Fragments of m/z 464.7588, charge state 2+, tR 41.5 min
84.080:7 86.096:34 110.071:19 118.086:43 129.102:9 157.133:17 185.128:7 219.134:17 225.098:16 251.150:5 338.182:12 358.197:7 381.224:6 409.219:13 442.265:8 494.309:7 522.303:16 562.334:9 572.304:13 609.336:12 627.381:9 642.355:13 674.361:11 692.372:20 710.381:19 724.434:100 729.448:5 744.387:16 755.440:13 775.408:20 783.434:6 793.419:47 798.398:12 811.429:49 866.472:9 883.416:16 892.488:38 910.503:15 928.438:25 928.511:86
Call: ALSHLSTTV
Confidence: 0.99
Formula: C40H69N11O14
Precursor mass error: +0.5 ppm
Share of listed intensity explained: 58%
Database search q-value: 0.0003
Source protein: Rap guanine nucleotide exchange factor 4 (RAPGEF4, Q8WZA2)
Protein positions: 356-364
Precursor neutral mass: 927.503 Da
Residues whose order the peaks leave open: A1-L2, S3-H4
Labelled peaks: {"118.086": "y1", "219.134": "y2", "744.387": "y7", "185.128": "b2", "409.219": "b4", "522.303": "b5", "609.336": "b6", "710.381": "b7", "811.429": "b8", "692.372": "b7-18", "793.419": "b8-18", "157.133": "a2", "381.224": "a4", "494.309": "a5", "783.434": "a8", "928.511": "p", "225.098": "internal SH", "251.150": "internal HL", "338.182": "internal LSH", "86.096": "L/I immonium", "110.071": "H immonium"}

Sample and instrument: The sample material stems from Homo sapiens. Sample details: run type: fraction series; strain: SK-N-MC expressing HLA-A*02:01; material: cells; health: Ewing sarcoma; treatment: untreated; extract: HLA class I peptides (bb7.2 immunoprecipitation); fraction: 5. Protease treatment was omitted before the peptides were measured. Data were collected on Orbitrap Fusion.